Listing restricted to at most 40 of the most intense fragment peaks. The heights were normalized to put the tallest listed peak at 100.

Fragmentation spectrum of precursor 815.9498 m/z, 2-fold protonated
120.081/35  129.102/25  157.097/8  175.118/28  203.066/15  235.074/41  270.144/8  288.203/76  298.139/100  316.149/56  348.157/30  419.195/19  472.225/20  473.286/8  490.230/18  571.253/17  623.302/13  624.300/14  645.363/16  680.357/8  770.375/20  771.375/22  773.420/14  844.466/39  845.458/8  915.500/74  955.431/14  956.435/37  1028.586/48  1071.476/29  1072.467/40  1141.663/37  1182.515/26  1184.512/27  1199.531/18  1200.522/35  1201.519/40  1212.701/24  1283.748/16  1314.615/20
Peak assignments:
ion	m/z
y1	175.118
y4	473.286
y6	645.363
y7	773.420
y8	844.466
y9	915.500
y10	1028.586
y11	1141.663
y12	1212.701
y13	1283.748
b2	235.074
b3	348.157
b4	419.195
b5	490.230
b5-H2O	472.225
Peptide matches: {"SM(ox)LAALIAAQATALNR": 0.99}
Modifications: oxidation on M2; Molecular formula: C69H123N21O22S; Calculated mass: 1629.8872 Da

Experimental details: Organism(s): Homo sapiens. The sample was digested using trypsin. Fragmentation by HCD; spectra measured on Q Exactive.